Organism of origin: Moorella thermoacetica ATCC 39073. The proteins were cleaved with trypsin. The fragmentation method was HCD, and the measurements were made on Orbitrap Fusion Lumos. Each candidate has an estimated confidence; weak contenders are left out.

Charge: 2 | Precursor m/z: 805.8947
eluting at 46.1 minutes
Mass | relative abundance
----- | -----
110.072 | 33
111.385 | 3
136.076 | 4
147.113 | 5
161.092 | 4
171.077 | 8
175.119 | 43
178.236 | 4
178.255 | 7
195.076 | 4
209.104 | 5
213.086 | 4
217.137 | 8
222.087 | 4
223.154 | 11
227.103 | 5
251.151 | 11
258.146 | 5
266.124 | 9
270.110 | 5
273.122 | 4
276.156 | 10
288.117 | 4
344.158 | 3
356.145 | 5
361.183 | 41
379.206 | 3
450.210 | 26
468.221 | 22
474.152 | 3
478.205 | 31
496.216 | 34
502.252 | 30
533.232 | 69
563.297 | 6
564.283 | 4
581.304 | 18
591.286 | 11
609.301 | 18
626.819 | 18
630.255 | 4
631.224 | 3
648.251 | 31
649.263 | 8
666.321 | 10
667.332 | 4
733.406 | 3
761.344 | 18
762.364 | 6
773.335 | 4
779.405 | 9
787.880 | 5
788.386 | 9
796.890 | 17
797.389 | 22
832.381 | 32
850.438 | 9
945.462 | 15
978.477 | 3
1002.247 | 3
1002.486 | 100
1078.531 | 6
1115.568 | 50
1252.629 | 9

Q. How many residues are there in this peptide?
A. 16 residues in total.

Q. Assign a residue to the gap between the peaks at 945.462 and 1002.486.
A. A residue mass of 57.021, that of glycine (G), matches the observed gap of 57.024.

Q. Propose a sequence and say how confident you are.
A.
* ETGAHLGLALDGDADR, 0.99

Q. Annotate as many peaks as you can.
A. y(10) = 1002.486 | y(5) = 533.232 | y(11) = 1115.568 | y(1) = 175.119 | y(3) = 361.183 | b(5) = 496.216 | imm(H) = 110.072 | y(8) = 832.381 | b(5)-H2O = 478.205 | y(6) = 648.251 | precursor-H2O(2+) M+1 = 797.389 | a(5) = 468.221 | b(6) = 609.301 | y(7) = 761.344 | y(12)(2+) = 626.819 | a(6) = 581.304 | precursor-H2O(2+) = 796.890 | y(9) = 945.462 | internal HL-CO = 223.154 | internal HL = 251.151 | b(6)-H2O = 591.286 | b(7) = 666.321 | y(12) = 1252.629 | b(8) = 779.405 | b(9) = 850.438 | internal GAH = 266.124 | internal AH = 209.104 | b(3)-H2O = 270.110 | b(3) = 288.117 | y(2)-NH3 = 273.122 | b(2)-H2O = 213.086 | y(6)-H2O = 630.255 | y(6)-NH3 = 631.224 | internal GAHL = 379.206 | y(3)-NH3 = 344.158

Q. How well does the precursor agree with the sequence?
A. From the calculated m/z, 805.8921, an error of +3.2 ppm follows.